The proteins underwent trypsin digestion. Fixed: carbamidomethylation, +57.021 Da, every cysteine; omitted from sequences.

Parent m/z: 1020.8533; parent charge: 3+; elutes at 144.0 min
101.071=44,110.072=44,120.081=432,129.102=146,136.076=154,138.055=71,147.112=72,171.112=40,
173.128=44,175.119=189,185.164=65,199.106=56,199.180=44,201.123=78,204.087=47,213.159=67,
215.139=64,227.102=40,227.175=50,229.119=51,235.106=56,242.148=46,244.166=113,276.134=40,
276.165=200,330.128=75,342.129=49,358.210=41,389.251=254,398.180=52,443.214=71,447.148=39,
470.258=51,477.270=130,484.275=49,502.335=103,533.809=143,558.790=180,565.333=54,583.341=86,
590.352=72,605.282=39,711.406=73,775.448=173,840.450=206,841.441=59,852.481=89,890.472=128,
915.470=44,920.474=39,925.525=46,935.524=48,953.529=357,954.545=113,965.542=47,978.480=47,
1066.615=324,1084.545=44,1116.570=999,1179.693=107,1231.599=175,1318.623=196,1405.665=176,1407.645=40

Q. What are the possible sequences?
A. TPASLIQEIILVDDFSSDPEDCLLLTR 99%

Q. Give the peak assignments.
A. 101.071 Imm-Q; 120.081 Imm-F; 171.112 a2; 173.128 internal SL-28; 175.119 y1; 185.164 internal LV-28; 199.106 b2; 199.180 internal LI-28; 201.123 internal SL; 213.159 internal LV; 215.139 internal LT; 227.102 internal PE; 227.175 internal LI; 235.106 internal FS; 242.148 a3; 276.165 y2; 330.128 internal VDD; 342.129 internal DPE; 389.251 y3; 443.214 internal LVDD; 470.258 b5; 484.275 internal LIQE; 502.335 y4; 558.790 y9^2; 565.333 b6-18; 583.341 b6; 711.406 b7; 775.448 y6; 840.450 b8; 890.472 y7; 935.524 b9-18; 953.529 b9; 1066.615 b10; 1116.570 y9; 1179.693 b11; 1231.599 y10; 1318.623 y11; 1405.665 y12